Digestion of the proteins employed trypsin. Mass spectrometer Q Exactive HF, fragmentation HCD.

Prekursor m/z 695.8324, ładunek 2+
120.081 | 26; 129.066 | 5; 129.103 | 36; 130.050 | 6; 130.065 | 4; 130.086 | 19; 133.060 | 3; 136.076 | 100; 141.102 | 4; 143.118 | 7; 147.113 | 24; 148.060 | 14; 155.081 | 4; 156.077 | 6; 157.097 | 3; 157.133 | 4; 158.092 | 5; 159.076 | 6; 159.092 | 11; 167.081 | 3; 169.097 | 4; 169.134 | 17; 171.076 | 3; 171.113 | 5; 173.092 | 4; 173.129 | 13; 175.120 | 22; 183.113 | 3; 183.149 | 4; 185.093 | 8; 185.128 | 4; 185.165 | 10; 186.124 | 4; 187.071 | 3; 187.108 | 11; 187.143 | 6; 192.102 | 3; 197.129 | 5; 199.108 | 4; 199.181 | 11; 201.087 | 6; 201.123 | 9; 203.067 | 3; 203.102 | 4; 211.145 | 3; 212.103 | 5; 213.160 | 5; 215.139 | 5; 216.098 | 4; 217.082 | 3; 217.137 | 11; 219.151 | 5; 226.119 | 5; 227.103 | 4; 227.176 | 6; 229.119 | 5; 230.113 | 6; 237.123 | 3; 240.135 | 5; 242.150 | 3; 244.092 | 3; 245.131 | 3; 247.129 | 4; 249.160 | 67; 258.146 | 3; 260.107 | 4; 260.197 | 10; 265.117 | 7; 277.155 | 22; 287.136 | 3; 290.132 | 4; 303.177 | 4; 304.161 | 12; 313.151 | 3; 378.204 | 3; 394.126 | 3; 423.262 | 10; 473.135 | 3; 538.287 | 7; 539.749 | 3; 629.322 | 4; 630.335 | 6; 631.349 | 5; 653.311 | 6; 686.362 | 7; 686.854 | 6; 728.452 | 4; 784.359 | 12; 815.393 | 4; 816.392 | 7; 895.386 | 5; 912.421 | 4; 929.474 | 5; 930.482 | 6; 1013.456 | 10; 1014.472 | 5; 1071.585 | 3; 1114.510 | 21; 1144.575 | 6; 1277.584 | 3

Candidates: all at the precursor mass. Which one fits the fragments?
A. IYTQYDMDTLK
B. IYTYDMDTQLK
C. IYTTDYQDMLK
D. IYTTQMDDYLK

The answer is D.

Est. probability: 99%
Identified fragments: 136.076 immonium Y, 249.160 a2, 129.103 y1-H2O, 147.113 y1, 277.155 b2, 1114.510 y9, 130.086 y1-NH3, 784.359 y6, 423.262 y3, 1013.456 y8, 260.197 y2, 538.287 y4, 653.311 y5, 895.386 y7-NH3, 912.421 y7, 394.126 internal-DDY, 1277.584 y10, 378.204 b3